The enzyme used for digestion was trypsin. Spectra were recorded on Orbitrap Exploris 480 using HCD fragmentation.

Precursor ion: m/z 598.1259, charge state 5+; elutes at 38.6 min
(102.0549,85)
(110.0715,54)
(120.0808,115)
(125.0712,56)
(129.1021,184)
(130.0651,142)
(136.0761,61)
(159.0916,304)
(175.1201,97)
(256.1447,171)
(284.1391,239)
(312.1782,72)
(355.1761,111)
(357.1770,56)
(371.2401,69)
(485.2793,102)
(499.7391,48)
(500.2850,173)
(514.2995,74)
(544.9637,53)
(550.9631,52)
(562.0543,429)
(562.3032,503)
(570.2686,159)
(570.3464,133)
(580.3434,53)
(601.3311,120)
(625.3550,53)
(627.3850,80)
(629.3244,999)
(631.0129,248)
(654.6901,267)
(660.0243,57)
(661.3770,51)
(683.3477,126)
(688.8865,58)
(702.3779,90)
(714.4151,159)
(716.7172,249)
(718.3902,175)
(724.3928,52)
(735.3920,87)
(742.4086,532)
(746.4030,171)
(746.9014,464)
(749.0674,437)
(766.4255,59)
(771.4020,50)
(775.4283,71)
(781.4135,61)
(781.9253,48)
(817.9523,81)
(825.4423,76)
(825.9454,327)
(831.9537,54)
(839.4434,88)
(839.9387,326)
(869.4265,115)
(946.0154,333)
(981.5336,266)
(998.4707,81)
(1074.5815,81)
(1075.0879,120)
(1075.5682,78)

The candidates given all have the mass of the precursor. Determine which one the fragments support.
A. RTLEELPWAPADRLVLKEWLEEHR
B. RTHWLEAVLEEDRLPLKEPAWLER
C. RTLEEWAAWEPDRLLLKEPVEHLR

RTLEELPWAPADRLVLKEWLEEHR, option A. b and y ions that find a matching peak: 18 for A, 2 for B and 5 for C.

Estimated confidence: confident, 99%
Peak annotations:
629.32 b5
742.41 b6
749.07 y18(3+)
946.02 y15(2+)
159.09 Imm-W
654.69 y16(3+)
981.53 y16(2+)
716.72 y17(3+)
631.01 y15(3+)
284.14 internal-PW
500.29 b4
256.14 internal-PW-CO
714.42 a6
570.27 y4
683.35 y5
1075.09 y17(2+) 13C
601.33 a5
869.43 y6
355.18 internal-PWA
175.12 y1
102.05 Imm-E
998.47 y7
1074.58 y17(2+)
312.18 y2
371.24 b3
110.07 Imm-H
724.39 b6-H2O
499.74 y7(2+)